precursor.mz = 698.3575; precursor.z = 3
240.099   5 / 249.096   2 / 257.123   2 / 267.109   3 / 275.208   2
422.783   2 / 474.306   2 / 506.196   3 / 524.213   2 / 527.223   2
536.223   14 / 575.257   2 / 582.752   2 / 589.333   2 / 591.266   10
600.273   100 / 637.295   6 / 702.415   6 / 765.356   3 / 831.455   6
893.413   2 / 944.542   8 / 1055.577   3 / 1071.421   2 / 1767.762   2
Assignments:
y2 +KK 275.208
y4 +AQ 474.306
y5 +D 589.333
y6 +L 702.415
y7 +E 831.455
y8 +I 944.542
b2 +EH 267.109
b4 +EQ 524.213
b5 +L 637.295
b6 +Q 765.356
b7 +Q 893.413
y9-NH3 1055.577
b2-H2O 249.096
b4-H2O 506.196
Proposed sequence: EHEQLQQQQIELDAQKK
Match confidence: near certain, 99%
Alternatives: none found
Elemental formula: C88H145N27O32 | Error: -2.0 ppm | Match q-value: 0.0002 | Measured neutral mass: 2092.051 Da

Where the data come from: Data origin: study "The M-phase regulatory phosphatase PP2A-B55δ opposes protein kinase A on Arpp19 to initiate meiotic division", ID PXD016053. organism=Xenopus laevis. enzyme=trypsin. Note that the instrument was Q Exactive Plus.